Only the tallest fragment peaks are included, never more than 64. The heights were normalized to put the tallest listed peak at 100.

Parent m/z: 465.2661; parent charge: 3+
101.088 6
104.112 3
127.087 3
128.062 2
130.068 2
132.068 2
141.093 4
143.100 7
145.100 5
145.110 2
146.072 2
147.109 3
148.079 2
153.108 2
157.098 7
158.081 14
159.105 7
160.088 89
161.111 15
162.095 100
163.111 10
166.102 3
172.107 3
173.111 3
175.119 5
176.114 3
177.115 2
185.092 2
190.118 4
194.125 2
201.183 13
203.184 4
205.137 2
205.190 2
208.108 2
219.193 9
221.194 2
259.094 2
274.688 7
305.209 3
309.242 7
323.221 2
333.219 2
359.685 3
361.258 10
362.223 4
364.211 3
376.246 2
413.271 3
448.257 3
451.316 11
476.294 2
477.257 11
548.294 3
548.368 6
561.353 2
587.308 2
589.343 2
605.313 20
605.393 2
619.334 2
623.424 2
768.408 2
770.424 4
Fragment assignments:
451.316  y1
548.368  y2
274.688  y2^2+
605.393  y3
477.257  b2
548.294  b3
605.313  b4
587.308  b4-H2O
305.209  cleaved tag
Peptide call: (+304.21)-GDAGP(+15.99)AGPK(+304.21) [low, 40%]

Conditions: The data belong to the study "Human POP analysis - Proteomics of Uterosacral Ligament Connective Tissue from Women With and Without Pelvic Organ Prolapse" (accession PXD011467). Material from Homo sapiens was analysed. Sample conditions: material: uterosacral ligament connective tissue. Protease used: trypsin. What were the spectra measured on? Q Exactive.